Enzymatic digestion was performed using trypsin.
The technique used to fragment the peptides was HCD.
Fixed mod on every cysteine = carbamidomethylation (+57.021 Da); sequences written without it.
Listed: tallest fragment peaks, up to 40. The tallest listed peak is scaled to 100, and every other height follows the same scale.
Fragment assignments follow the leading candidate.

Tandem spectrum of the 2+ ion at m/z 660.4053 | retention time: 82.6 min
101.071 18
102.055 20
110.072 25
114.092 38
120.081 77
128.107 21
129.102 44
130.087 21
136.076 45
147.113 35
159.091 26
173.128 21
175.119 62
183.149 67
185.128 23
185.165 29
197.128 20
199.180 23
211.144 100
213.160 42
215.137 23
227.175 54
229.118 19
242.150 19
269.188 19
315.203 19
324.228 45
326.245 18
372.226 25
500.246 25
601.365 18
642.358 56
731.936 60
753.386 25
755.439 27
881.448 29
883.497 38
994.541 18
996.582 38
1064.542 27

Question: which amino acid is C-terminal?
That is arginine (R).

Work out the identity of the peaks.
ion	m/z
y1	175.12
y6	642.36
y7	755.44
y8	883.50
y9	996.58
b2	211.14
b3	324.23
a2	183.15
Imm-Q	101.07
Imm-E	102.06

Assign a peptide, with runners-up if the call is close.
PLILQLPIGEAR, probability 99%

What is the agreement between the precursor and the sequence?
Expected m/z 660.4059; deviation -0.9 ppm.

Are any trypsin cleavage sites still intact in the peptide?
No site was missed.

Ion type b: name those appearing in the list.
b2 and b3.